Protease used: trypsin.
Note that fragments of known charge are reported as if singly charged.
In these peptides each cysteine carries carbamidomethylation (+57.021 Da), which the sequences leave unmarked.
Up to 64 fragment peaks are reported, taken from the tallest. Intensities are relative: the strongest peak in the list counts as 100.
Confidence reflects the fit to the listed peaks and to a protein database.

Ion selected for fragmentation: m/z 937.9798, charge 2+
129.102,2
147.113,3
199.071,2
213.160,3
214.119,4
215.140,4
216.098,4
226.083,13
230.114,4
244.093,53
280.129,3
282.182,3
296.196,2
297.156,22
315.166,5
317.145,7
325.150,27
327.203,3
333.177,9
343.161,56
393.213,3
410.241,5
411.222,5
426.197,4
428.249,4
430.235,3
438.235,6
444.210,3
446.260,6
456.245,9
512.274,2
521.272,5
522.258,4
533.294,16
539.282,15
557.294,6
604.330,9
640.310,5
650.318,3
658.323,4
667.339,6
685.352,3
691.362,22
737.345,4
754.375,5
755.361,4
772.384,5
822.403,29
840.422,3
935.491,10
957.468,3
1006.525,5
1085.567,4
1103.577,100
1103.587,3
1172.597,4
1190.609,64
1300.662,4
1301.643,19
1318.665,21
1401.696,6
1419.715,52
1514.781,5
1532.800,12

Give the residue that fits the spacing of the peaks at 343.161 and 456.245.
The residue mass of leucine or isoleucine (L/I) is 113.084, which matches the gap of 113.084.

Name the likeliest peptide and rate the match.
  ENVLTQSPAIM(ox)AASLGQ(deam)K 98%

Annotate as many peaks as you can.
- y11+, 1103.58
- y12+, 1190.61
- b3+, 343.16
- b2+, 244.09
- y14+, 1419.72
- y8+, 822.40
- b3-H2O+, 325.15
- y13+, 1318.67
- y13-NH3+, 1301.64
- y5+, 533.29
- b5-H2O+, 539.28
- b2-H2O+, 226.08
- y15+, 1532.80
- y9+, 935.49
- y3+, 333.18
- y6+, 604.33
- b4+, 456.25
- int(TQS), 317.15
- b4-H2O+, 438.24
- y4+, 446.26
- b6-H2O+, 667.34
- b5+, 557.29
- y14-H2O+, 1401.70
- a3+, 315.17
- y10+, 1006.53
- y15-H2O+, 1514.78
- b7+, 772.38
- b7-H2O+, 754.38
- a2+, 216.10
- int(TQ), 230.11
- int(LT), 215.14
- y4-H2O+, 428.25
- int(NV), 214.12
- y13-H2O+, 1300.66
- y11-H2O+, 1085.57
- b7-NH3+, 755.36
- y12-H2O+, 1172.60
- y1+, 147.11
- b6+, 685.35
- int(VL), 213.16
- int(PAI), 282.18
- int(NVL), 327.20
- y1-H2O+, 129.10